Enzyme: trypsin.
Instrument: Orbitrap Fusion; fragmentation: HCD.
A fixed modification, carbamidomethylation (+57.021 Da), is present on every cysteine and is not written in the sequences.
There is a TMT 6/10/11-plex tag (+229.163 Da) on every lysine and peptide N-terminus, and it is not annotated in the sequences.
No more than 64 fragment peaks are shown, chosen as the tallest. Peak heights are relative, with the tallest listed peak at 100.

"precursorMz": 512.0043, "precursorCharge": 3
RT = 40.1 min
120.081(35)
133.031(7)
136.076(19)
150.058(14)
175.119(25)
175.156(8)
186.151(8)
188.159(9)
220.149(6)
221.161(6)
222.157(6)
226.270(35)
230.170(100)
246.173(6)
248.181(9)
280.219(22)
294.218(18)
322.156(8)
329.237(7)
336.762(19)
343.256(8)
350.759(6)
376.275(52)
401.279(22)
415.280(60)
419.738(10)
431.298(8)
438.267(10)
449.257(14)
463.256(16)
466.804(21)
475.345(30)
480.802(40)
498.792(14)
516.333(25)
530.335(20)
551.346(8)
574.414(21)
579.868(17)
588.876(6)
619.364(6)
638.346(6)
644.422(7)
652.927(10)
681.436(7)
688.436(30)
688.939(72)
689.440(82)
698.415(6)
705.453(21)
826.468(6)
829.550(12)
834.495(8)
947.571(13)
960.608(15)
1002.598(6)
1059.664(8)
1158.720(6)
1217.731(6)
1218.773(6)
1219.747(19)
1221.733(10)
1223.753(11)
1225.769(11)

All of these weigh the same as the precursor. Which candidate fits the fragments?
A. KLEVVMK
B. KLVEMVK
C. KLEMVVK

Best fit: C

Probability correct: 0.99
Peaks accounted for: intact tag 230.170 | b1²⁺ 294.218 | b2²⁺ 350.759 | y1 376.275 | b3²⁺ 415.280 | y2 475.345 | b4²⁺ 480.802 | b5²⁺ 530.335 | y3 574.414 | b6²⁺ 579.868 | y4-NH3 688.436 | y4 705.453 | b3 829.550 | y5 834.495 | y6 947.571 | b4 960.608 | b5 1059.664 | b6 1158.720